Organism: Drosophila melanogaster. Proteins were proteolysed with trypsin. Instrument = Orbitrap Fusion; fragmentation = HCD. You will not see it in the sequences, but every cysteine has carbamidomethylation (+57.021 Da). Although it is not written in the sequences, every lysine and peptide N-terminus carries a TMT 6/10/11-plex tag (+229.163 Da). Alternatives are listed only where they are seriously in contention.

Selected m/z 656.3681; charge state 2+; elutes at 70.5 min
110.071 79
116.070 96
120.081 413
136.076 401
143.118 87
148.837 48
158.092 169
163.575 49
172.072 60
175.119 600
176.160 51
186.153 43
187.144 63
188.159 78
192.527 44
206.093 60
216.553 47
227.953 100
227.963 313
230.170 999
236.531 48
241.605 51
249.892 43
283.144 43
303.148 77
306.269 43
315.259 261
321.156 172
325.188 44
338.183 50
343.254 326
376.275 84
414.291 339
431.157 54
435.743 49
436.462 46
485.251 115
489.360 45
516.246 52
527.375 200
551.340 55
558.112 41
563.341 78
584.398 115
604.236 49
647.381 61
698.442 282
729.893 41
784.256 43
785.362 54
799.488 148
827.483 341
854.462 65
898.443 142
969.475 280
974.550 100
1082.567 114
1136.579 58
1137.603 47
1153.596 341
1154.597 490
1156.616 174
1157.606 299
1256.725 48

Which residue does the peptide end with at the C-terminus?
Arginine, R.

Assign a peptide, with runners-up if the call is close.
LALGNEFYR, 99%

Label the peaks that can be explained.
| m/z | ion |
|---|---|
| 175.119 | y1 |
| 338.183 | y2 |
| 485.251 | y3 |
| 785.362 | y6 |
| 898.443 | y7 |
| 969.475 | y8 |
| 343.254 | b1 |
| 414.291 | b2 |
| 527.375 | b3 |
| 584.398 | b4 |
| 698.442 | b5 |
| 827.483 | b6 |
| 974.550 | b7 |
| 158.092 | y1-NH3 |
| 321.156 | y2-NH3 |
| 315.259 | a1 |
| 799.488 | a6 |
| 172.072 | int. GN |
| 120.081 | immonium F |
| 136.076 | immonium Y |
| 230.170 | intact tag |